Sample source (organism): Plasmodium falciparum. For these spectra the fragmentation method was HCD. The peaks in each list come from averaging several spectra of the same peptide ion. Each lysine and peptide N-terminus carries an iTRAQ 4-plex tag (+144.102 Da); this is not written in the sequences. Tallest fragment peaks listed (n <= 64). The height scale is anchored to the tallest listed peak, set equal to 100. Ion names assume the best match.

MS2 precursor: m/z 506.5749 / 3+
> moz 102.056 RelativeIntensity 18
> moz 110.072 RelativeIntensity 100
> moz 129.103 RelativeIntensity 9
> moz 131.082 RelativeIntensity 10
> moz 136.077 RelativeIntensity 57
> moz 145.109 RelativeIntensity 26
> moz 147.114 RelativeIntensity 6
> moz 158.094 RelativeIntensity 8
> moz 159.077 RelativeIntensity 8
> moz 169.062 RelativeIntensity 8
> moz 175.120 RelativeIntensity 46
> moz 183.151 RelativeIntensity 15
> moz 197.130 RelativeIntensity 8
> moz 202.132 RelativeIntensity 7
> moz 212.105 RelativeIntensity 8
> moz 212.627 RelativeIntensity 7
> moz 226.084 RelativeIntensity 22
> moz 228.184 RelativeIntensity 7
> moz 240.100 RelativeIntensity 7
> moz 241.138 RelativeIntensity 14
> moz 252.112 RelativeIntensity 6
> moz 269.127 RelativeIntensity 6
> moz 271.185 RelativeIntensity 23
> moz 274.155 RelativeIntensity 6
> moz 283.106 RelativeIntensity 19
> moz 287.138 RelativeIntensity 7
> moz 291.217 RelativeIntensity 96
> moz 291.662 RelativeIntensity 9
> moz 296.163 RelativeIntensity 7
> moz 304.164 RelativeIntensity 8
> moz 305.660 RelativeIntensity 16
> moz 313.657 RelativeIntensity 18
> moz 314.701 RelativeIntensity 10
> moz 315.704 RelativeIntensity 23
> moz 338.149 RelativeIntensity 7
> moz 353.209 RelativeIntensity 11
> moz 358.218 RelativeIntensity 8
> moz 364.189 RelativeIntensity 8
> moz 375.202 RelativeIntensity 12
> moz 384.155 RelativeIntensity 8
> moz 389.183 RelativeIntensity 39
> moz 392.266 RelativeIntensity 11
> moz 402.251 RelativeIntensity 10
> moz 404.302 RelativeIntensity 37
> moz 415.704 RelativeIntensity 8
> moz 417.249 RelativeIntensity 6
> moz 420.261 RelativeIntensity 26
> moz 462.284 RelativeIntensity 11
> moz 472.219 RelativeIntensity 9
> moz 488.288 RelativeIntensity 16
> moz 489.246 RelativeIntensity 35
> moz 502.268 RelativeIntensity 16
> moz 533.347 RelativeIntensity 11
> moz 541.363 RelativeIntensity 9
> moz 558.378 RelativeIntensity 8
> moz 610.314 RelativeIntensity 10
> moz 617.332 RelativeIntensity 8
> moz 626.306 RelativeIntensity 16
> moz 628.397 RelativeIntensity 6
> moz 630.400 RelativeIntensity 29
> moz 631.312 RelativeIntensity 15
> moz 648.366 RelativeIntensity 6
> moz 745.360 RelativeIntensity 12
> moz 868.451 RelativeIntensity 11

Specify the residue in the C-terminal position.
That is arginine (R).

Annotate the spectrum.
175.120 -> y1 +R, 304.164 -> y2 +E, 375.202 -> y3 +A, 489.246 -> y4 +N, 626.306 -> y5 +H, 313.657 -> y5(2+), 274.155 -> b1 +E, 389.183 -> b2 +D, 502.268 -> b3 +I, 631.312 -> b4 +E, 745.360 -> b5 +N, 158.094 -> y1-NH3, 287.138 -> y2-NH3, 472.219 -> y4-NH3, 102.056 -> Imm-E, 110.072 -> Imm-H, 145.109 -> tag ion

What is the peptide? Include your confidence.
EDIENFHNAER
Est. probability: 99%

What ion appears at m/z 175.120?
The signal at m/z 175.120 corresponds to y1, namely the last residue (R), charge 1+.